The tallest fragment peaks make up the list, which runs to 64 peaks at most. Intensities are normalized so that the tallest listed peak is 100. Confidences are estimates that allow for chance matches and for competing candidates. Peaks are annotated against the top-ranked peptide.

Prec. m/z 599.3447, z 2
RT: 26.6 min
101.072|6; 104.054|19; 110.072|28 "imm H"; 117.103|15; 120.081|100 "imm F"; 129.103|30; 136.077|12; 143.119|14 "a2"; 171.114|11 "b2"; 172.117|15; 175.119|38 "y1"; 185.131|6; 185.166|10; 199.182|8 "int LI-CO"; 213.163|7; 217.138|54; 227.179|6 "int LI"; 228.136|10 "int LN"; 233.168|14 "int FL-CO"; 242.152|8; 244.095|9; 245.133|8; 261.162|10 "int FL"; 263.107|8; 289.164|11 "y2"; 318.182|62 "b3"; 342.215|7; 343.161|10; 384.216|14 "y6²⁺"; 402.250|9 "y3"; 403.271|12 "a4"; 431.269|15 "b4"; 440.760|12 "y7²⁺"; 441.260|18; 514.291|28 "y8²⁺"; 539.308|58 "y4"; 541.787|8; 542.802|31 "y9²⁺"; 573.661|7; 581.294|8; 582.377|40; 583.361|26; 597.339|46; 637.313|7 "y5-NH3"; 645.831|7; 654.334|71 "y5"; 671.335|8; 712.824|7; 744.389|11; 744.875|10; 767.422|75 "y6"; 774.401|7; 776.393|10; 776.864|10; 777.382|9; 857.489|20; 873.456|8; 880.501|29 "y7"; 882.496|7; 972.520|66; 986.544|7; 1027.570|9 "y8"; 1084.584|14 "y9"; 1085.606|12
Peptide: LGFLIDHLNR [0.99]
Modifications: none | Elemental formula: C55H88N16O14 | Calculated monoisotopic mass: 1196.6666 Da | Mass error: +6.9 ppm | Backbone bonds with an ion: 9 of 9 | Source protein: Winged helix-turn-helix DNA-binding domain protein (DEACI_4034, A0A8S0X1L1) | Position in protein: 100-109 | Species: Acididesulfobacillus acetoxydans

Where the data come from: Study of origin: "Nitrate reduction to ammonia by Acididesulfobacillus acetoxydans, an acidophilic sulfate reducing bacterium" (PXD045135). The sample was taken from Acididesulfobacillus acetoxydans. The proteins had been digested by trypsin. Recorded with HCD fragmentation (instrument: Orbitrap Exploris 480).